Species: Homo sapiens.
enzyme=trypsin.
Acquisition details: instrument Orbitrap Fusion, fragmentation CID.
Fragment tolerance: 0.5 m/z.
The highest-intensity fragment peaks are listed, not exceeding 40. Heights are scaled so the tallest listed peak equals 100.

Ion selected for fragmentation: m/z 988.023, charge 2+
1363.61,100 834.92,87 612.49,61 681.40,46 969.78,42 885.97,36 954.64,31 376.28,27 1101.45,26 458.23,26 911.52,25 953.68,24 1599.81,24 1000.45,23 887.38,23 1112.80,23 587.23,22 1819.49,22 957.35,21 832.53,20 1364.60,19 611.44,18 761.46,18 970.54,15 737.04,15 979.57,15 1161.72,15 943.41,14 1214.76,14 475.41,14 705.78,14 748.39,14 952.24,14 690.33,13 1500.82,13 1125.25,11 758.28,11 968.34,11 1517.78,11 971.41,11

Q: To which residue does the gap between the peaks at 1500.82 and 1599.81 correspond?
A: Gap: 98.99 | Match: valine (V) | Residue mass: 99.07

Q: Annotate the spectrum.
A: 376.28 (y1 +K[+229.1629]), 475.41 (y2 +V), 612.49 (y3 +H), 943.41 (y6 +ESD), 1000.45 (y7 +G), 1101.45 (y8 +T), 1214.76 (y9 +L), 1517.78 (y12 +ESS), 458.23 (b2 +[+229.1629]-ID), 587.23 (b3 +E), 761.46 (b5 +SS), 1161.72 (b9), 1363.61 (b11 +SD), 1500.82 (b12 +H), 1599.81 (b13 +V), 957.35 (b7-H2O), 1364.60 (b11 iso1)

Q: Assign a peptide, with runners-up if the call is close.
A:
1. [+229.1629]-IDESSLTGESDHVK[+229.1629] 0.99